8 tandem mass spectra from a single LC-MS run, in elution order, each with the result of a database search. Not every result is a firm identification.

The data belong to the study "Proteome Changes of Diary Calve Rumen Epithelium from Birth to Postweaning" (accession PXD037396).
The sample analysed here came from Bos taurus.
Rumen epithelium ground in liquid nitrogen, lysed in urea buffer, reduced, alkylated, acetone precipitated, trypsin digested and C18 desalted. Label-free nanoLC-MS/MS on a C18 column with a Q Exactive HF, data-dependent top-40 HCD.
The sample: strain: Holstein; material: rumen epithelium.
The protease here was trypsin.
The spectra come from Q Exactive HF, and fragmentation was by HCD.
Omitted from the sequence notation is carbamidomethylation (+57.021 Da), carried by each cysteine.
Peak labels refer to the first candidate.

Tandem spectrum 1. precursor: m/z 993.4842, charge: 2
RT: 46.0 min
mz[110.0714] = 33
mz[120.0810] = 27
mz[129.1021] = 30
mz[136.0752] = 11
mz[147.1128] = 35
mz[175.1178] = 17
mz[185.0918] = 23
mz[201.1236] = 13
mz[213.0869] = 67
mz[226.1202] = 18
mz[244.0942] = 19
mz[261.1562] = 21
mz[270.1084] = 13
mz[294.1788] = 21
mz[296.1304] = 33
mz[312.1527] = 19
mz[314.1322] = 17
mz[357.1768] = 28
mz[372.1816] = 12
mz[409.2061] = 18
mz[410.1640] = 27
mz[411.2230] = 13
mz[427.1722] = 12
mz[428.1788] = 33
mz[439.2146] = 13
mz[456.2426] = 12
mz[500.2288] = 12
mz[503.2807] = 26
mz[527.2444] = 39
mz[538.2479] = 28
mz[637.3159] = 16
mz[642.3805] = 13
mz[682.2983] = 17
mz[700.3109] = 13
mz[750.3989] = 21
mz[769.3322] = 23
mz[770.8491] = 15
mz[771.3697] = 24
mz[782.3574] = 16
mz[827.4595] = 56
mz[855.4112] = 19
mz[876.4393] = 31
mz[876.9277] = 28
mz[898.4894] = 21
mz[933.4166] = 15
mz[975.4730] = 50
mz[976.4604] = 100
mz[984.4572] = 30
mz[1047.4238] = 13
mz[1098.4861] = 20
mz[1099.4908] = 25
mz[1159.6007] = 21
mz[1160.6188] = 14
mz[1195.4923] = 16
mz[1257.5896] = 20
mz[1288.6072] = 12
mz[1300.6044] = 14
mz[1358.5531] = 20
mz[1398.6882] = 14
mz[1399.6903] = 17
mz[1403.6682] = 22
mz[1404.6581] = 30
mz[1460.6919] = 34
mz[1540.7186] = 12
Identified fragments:
m/z 147.1128: y1
m/z 898.4894: y8
m/z 1403.6682: y12
m/z 1540.7186: y13
m/z 770.8491: y13(2+)
m/z 129.1021: y1-H2O
m/z 984.4572: precursor-NH3(2+)
m/z 110.0714: imm. H
m/z 120.0810: imm. F
Possible peptides:
* SFPLHFDENSFFAGNKK selected as M+1 | possible

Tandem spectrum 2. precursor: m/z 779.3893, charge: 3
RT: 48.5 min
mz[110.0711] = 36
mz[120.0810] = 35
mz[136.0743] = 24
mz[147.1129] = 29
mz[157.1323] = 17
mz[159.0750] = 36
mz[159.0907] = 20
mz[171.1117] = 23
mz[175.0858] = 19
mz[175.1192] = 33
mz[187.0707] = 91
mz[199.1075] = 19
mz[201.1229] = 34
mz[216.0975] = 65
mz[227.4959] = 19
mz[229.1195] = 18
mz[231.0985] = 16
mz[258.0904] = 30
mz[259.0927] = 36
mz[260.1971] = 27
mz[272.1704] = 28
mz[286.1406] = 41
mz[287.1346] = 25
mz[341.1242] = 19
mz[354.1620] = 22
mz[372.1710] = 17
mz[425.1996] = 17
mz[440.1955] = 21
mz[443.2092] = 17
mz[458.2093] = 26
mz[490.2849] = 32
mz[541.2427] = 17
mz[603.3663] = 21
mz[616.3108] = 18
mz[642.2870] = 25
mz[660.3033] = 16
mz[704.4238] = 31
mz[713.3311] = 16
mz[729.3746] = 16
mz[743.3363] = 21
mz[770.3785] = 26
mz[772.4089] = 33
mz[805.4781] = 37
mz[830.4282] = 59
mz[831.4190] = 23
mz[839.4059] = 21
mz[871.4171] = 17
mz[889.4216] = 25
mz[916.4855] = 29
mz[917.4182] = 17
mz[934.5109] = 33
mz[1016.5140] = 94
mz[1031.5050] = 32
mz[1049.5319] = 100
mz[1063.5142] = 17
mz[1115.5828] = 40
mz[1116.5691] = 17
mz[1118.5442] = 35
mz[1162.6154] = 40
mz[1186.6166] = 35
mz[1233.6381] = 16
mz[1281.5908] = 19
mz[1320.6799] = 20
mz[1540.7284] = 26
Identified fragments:
m/z 147.1129: y1
m/z 260.1971: y2
m/z 490.2849: y4
m/z 603.3663: y5
m/z 704.4238: y6
m/z 805.4781: y7
m/z 934.5109: y8
m/z 1049.5319: y9
m/z 1162.6154: y10
m/z 1233.6381: y11
m/z 1320.6799: y12
m/z 187.0707: b2
m/z 286.1406: b3
m/z 743.3363: b7
m/z 916.4855: y8-H2O
m/z 1031.5050: y9-H2O
m/z 159.0750: a2
m/z 660.3033: internal-PCTVTT
Possible peptides:
* GEVPCTVTTASALDETTLTELK | likely

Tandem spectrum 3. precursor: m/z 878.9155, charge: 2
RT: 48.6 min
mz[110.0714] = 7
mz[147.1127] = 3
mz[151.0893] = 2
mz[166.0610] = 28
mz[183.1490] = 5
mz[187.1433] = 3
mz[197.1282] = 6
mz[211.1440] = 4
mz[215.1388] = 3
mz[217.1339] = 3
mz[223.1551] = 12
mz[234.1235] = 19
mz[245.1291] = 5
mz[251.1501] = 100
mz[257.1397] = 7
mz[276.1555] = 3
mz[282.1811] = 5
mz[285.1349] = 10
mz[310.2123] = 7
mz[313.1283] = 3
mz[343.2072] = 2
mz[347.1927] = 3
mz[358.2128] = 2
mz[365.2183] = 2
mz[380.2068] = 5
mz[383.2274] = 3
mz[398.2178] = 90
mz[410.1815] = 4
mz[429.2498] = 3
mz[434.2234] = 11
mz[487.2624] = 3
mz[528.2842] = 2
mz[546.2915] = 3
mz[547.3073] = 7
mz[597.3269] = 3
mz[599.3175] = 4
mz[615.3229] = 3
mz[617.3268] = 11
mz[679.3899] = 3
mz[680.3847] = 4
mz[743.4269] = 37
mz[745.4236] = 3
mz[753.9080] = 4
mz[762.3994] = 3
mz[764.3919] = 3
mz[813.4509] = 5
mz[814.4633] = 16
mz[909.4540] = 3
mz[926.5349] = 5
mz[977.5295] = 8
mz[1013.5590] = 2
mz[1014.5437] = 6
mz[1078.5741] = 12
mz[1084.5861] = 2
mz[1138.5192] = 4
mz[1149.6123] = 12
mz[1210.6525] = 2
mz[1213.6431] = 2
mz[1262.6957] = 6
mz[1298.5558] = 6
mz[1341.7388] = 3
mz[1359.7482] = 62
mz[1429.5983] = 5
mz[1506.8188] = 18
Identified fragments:
m/z 343.2072: y3
m/z 487.2624: y5
m/z 615.3229: y6
m/z 762.3994: y7
m/z 909.4540: y8
m/z 1138.5192: y10
m/z 1298.5558: y11
m/z 1429.5983: y12
m/z 215.1388: b2
m/z 197.1282: b2-H2O
m/z 310.2123: b3-H2O
m/z 187.1433: a2
Possible peptides:
* ITIMCNDFFQGSPAR | probable
Theoretical neutral mass: 1755.8073 Da | Explained intensity: 8% | Cleavages seen: 9 of 14 | Protein: Protein S100-A2 (S100A2, P10462) | Location: 82-96

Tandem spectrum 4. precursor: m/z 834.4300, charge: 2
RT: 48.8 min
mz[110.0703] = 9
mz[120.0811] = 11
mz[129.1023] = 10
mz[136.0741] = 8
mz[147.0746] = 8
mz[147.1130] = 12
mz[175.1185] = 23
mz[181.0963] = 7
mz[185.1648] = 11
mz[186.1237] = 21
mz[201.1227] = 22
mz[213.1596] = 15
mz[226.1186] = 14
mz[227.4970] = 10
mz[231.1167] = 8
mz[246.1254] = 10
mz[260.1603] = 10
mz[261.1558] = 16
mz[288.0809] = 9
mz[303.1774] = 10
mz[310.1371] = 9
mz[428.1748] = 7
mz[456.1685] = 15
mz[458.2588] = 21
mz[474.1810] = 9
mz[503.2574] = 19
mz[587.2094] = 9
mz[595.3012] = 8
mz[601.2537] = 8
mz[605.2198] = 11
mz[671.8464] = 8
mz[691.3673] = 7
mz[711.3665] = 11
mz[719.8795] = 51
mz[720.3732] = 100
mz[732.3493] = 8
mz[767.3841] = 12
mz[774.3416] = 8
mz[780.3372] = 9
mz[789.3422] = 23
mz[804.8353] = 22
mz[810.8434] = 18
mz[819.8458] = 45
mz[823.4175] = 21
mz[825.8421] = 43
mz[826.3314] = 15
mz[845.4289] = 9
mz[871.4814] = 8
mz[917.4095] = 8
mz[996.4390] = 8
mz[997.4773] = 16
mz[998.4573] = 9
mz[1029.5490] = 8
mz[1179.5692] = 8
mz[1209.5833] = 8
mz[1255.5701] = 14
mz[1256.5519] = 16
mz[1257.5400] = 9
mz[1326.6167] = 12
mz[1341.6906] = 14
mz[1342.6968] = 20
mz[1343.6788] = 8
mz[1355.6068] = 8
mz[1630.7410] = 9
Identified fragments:
m/z 147.1130: y1
m/z 261.1558: y2
m/z 732.3493: y6
m/z 845.4289: y7
m/z 1029.5490: y9
m/z 1342.6968: y12
m/z 671.8464: y12(2+)
m/z 720.3732: y13(2+)
m/z 823.4175: b8
m/z 129.1023: y1-H2O
m/z 711.3665: y13-H2O(2+)
m/z 201.1227: a2
m/z 310.1371: internal-PPD
Possible peptides:
* DLPPDTALLDLQN[+0.9840]NK | possible

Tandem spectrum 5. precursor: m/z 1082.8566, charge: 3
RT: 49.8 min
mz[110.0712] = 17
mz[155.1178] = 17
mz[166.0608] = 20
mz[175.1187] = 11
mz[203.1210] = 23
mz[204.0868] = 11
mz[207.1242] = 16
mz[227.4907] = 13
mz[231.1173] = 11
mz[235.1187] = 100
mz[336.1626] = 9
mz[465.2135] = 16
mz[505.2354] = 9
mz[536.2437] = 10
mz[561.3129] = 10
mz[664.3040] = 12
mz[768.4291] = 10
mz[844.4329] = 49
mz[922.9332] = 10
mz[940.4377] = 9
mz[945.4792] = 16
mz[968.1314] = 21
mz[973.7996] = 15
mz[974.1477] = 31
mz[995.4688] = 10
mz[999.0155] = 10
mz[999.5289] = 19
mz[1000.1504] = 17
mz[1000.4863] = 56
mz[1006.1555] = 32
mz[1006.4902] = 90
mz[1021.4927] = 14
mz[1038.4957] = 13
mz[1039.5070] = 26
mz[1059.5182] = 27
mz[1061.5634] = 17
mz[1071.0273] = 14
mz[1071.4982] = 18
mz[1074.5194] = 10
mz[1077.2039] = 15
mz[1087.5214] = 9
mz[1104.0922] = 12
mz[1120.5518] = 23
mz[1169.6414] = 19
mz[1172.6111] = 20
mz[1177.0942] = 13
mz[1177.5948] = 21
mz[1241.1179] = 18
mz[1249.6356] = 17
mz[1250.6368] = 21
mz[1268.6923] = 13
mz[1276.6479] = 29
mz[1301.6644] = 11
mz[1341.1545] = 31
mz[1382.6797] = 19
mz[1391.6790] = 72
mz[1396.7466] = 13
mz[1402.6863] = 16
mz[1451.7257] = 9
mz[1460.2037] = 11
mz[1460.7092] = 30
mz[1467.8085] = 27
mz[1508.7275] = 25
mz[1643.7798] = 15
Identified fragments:
m/z 175.1187: y1
m/z 561.3129: y4
m/z 844.4329: y7
m/z 945.4792: y8
m/z 1059.5182: y9
m/z 1172.6111: y10
m/z 1301.6644: y11
m/z 1402.6863: y12
m/z 1071.0273: y19(2+)
m/z 1120.5518: y20(2+)
m/z 1177.0942: y21(2+)
m/z 1241.1179: y22(2+)
m/z 1276.6479: y23(2+)
m/z 1341.1545: y24(2+)
m/z 1391.6790: y25(2+)
m/z 1460.2037: y26(2+)
m/z 1508.7275: y27(2+)
m/z 1006.1555: y27(3+)
m/z 231.1173: b2
m/z 922.9332: b17(2+)
m/z 1382.6797: y25-H2O(2+)
m/z 1451.7257: y26-NH3(2+)
m/z 203.1210: a2
m/z 1077.2039: precursor-NH3(3+)
m/z 536.2437: internal-PHTEA
m/z 664.3040: internal-PHTEAQ
m/z 110.0712: imm. H
m/z 1006.4902: y27(3+) 13C
m/z 1177.5948: y21(2+) 13C
m/z 1460.7092: y26(2+) 13C
Possible peptides:
* VMPHTEAQIVNTETGTLTELNTPGELCIR with a sodium ion in place of a proton (+21.982 Da) (unlocalised) | probable
Protein: Medium-chain acyl-CoA ligase ACSF2, mitochondrial (ACSF2, Q17QJ1) | Location: 436-464

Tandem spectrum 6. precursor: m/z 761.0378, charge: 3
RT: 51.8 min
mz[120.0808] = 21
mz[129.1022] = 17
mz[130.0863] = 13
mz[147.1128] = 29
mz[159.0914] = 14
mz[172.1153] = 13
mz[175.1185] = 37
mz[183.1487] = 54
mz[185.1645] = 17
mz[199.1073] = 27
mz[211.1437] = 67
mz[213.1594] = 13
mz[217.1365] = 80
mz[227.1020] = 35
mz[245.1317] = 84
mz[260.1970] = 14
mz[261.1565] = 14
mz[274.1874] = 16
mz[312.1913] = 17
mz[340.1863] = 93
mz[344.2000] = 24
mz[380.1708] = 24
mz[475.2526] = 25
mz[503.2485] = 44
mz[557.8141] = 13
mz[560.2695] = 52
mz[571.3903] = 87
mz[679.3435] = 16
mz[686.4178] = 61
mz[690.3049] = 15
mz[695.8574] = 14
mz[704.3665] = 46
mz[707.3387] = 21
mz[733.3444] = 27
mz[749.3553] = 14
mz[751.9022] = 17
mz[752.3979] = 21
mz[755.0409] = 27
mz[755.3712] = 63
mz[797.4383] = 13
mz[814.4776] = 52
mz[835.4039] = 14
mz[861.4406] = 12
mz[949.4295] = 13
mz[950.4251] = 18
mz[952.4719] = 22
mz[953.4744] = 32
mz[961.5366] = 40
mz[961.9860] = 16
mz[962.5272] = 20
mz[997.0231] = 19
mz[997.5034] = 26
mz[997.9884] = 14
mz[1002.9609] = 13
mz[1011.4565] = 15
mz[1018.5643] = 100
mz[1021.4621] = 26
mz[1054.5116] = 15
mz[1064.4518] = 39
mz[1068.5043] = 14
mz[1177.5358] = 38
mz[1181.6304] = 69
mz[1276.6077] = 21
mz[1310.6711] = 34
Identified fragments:
m/z 147.1128: y1
m/z 260.1970: y2
m/z 557.8141: y10(2+)
m/z 861.4406: y16(2+)
m/z 997.0231: y19(2+)
m/z 129.1022: y1-H2O
m/z 130.0863: y1-NH3
m/z 1002.9609: b19-NH3(2+)
m/z 755.0409: precursor-H2O(3+)
m/z 755.3712: precursor-NH3(3+)
Possible peptides:
* QCASLQSAIADAEQRGELALK with a sodium ion in place of a proton (+21.982 Da); the site is not settled | possible

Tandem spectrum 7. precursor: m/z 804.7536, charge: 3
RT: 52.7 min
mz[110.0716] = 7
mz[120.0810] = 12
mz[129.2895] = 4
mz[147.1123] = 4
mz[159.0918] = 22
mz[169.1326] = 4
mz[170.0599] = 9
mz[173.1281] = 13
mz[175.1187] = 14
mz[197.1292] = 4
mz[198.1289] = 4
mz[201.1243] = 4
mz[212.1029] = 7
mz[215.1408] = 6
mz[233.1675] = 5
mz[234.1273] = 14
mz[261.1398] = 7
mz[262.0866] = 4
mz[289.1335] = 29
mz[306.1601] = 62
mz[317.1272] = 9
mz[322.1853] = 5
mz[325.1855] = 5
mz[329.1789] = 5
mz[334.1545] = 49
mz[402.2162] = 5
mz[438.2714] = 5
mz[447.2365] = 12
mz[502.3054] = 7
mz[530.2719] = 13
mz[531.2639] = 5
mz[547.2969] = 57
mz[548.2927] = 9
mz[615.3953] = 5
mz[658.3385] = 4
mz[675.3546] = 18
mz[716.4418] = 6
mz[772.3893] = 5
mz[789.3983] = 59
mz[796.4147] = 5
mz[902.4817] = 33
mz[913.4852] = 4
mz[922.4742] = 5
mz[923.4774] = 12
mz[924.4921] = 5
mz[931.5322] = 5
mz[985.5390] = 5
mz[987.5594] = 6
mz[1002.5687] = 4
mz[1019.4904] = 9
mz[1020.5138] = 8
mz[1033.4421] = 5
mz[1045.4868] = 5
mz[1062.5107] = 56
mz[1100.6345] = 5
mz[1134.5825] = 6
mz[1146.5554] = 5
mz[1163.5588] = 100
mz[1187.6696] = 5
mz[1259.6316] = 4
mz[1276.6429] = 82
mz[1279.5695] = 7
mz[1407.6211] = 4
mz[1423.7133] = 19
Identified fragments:
m/z 175.1187: y1
m/z 502.3054: y4
m/z 615.3953: y5
m/z 716.4418: y6
m/z 931.5322: y8
m/z 1002.5687: y9
m/z 212.1029: b3
m/z 325.1855: b4
m/z 438.2714: b5
m/z 923.4774: b10
m/z 1134.5825: b12
m/z 985.5390: y9-NH3
m/z 772.3893: y14-NH3(2+)
m/z 120.0810: imm. F
Possible peptides:
* PGGLLLGDEAPNFEANTTIGR[+0.9840]IR | possible

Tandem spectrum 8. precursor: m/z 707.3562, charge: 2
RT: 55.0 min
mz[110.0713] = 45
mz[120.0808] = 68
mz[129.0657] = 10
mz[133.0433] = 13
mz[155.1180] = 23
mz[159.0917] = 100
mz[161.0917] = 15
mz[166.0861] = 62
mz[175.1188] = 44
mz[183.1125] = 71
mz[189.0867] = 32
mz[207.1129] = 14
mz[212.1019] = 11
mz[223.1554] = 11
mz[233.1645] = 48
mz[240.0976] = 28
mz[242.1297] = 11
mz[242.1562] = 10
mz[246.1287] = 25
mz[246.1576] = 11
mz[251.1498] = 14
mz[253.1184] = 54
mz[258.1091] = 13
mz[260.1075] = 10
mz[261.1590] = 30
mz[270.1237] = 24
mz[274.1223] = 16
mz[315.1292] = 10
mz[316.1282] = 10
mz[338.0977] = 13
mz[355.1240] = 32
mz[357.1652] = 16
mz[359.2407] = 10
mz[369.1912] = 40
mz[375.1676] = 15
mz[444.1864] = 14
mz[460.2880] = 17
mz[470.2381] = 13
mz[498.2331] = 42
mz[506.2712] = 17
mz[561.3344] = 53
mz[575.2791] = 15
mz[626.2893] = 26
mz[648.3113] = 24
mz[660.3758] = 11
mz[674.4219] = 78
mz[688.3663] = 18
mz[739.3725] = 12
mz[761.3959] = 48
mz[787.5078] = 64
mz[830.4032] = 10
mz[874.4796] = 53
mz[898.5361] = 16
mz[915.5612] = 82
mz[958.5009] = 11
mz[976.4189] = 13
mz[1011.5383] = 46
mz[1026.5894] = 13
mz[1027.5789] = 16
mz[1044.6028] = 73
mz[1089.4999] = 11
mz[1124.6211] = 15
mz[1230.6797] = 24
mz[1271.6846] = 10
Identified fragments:
m/z 166.0861: y1
m/z 253.1184: y2
m/z 261.1590: b2
m/z 575.2791: b6
m/z 688.3663: b7
m/z 233.1645: a2
m/z 120.0808: imm. F
m/z 133.0433: imm. C(cam)
Possible peptides:
* LFADAGLVCITSF | likely